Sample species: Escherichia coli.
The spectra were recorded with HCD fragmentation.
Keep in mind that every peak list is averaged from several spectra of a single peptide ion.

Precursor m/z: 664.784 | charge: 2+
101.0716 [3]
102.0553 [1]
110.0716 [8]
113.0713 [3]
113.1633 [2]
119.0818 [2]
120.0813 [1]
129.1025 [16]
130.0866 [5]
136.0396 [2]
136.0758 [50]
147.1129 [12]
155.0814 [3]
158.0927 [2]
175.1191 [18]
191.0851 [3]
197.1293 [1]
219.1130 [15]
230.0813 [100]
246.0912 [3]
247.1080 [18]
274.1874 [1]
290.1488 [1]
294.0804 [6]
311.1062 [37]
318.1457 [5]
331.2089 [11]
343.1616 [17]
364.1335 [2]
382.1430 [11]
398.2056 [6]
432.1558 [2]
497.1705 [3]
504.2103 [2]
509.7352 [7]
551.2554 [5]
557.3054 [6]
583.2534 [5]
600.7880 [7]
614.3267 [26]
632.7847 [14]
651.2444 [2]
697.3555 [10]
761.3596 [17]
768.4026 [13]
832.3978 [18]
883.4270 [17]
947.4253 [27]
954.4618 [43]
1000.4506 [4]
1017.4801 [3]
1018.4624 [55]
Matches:
1. YM(+15.99)AN(+0.98)AM(+15.99)GPEGVR, probability 0.99
PTMs: oxidation on M2, deamidation on N4 and oxidation on M6 | Theoretical neutral mass: 1327.5537 Da | Intensity explained: 67% | Cleavages seen: 10 of 11 | Source protein: Enoyl-[acyl-carrier-protein] reductase [NADH] FabI (fabI, P0AEK4) | Protein positions: 172-183 | Taxon: Escherichia coli
What each peak is:
y1: 175.1191
y2: 274.1874
y3: 331.2089
y5: 557.3054
y6: 614.3267
y7: 761.3596
y8: 832.3978
y9: 947.4253
y10: 1018.4624
y10 2+: 509.7352
y11 2+: 583.2534
b2: 311.1062
b3: 382.1430
b4: 497.1705
y1-NH3: 158.0927
y7-CH4SO: 697.3555
y8-CH4SO: 768.4026
y9-CH4SO: 883.4270
y10-CH4SO: 954.4618
y10-H2O: 1000.4506
y11-CH4SO 2+: 551.2554
b2-CH4SO: 247.1080
b3-CH4SO: 318.1457
b3-H2O: 364.1335
b5-CH4SO: 504.2103
b6-CH4SO: 651.2444
prec-CH4SO 2+: 632.7847
int. GP: 155.0814
E immonium: 102.0553
Y immonium: 136.0758